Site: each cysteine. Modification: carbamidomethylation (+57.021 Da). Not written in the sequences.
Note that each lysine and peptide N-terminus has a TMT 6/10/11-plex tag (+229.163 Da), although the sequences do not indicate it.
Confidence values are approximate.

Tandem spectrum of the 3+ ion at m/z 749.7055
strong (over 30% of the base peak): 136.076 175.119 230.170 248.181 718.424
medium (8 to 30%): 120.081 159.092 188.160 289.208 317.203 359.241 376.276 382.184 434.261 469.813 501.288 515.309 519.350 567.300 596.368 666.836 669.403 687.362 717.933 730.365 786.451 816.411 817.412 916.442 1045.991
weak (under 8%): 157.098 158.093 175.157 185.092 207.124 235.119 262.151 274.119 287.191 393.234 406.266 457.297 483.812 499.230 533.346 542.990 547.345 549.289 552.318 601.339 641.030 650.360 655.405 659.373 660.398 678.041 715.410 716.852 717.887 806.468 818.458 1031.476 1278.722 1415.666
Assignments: 175.119 (y1 +R), 262.151 (y2 +S), 567.300 (y5 +PAH), 730.365 (y6 +Y), 916.442 (y7 +W), 1031.476 (y8 +D), 317.203 (b1 +S), 501.288 (b3 +PS), 687.362 (b4 +W), 816.411 (b5 +E), 158.093 (y1-NH3), 382.184 (y3-NH3), 549.289 (y5-H2O), 289.208 (a1), 659.373 (a4), 120.081 (immonium F), 136.076 (immonium Y), 159.092 (immonium W), 230.170 (intact tag)
Hits:
1. SPSWEPFRDWYPAHSR	0.99
Formula: C102[13C]4H144N27[15N]O27
Calculated monoisotopic mass: 2246.0860 Da
Intensity explained: 45%
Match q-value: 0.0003
Taxon: Mus musculus

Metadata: The sample comes from Mus musculus. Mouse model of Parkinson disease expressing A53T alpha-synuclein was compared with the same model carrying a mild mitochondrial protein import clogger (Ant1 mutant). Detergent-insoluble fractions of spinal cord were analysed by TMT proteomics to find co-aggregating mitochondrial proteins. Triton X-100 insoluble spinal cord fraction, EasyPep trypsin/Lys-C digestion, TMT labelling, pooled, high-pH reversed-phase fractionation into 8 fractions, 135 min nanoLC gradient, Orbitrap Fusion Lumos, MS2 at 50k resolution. Conditions of this sample: material: spinal cord, Triton X-100 insoluble fraction; extract: 0.5% Triton X-100 insoluble fraction. Digestion: trypsin. MS/MS acquired on Orbitrap Fusion Lumos.